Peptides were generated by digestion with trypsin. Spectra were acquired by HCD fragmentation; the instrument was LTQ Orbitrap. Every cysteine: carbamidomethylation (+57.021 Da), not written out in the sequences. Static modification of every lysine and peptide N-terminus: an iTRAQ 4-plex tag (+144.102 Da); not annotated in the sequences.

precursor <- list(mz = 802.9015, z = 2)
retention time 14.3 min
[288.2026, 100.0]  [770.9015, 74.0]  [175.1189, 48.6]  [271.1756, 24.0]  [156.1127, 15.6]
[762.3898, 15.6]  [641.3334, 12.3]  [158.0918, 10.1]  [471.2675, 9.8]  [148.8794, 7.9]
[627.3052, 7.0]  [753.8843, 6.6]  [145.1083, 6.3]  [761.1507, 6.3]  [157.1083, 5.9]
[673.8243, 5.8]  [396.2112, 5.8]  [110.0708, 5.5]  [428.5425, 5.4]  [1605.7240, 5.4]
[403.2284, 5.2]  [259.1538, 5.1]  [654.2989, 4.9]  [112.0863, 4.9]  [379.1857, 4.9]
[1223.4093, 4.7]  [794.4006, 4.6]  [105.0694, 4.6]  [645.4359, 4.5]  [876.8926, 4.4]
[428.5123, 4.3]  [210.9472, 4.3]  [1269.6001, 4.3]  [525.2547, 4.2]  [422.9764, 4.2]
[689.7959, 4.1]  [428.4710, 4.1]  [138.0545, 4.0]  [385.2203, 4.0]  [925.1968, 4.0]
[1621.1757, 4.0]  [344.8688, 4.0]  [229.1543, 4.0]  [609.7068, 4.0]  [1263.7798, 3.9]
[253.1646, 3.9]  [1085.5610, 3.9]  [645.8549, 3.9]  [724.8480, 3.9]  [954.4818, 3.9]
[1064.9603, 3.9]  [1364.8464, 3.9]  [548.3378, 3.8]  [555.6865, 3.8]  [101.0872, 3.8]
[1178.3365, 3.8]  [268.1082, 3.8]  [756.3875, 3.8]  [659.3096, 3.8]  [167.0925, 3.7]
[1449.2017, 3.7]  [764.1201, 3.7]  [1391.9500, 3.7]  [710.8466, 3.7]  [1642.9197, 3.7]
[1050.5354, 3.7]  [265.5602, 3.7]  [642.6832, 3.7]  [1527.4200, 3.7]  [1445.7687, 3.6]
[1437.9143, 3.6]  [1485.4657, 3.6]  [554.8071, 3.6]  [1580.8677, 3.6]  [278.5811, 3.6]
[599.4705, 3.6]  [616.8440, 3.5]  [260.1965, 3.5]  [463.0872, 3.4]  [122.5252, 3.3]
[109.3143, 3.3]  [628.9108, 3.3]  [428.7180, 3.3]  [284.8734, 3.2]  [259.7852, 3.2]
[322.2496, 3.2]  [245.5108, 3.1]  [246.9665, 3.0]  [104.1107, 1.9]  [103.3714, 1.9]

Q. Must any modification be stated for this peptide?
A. Yes. Modification(s): oxidation on M6.

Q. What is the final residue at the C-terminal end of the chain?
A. R, arginine.

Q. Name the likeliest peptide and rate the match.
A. NHEEEM[Oxidation]KDLR
Est. probability: 99%

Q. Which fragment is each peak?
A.
mz,ion
110.0708,Imm-H
112.0863,Imm-R-NH3
145.1083,tag ion
157.1083,y(1)-H2O
158.0918,y(1)-NH3
175.1189,y(1)
259.1538,b(1)
271.1756,y(2)-NH3
288.2026,y(2)
379.1857,b(2)-NH3
385.2203,y(3)-H2O
396.2112,b(2)
403.2284,y(3)
525.2547,b(3)
654.2989,b(4)
659.3096,b(8)++
673.8243,y(9)++
770.9015,prec-CH4SO++
794.4006,prec-NH3++

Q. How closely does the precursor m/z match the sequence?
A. Since the calculated m/z is 802.9007, the error works out to +1.0 ppm.

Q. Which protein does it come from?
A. Keratin, type I cytoskeletal 10 (KRT10, P13645), residues 286 to 295.

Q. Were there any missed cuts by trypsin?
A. 1 in total, after K7.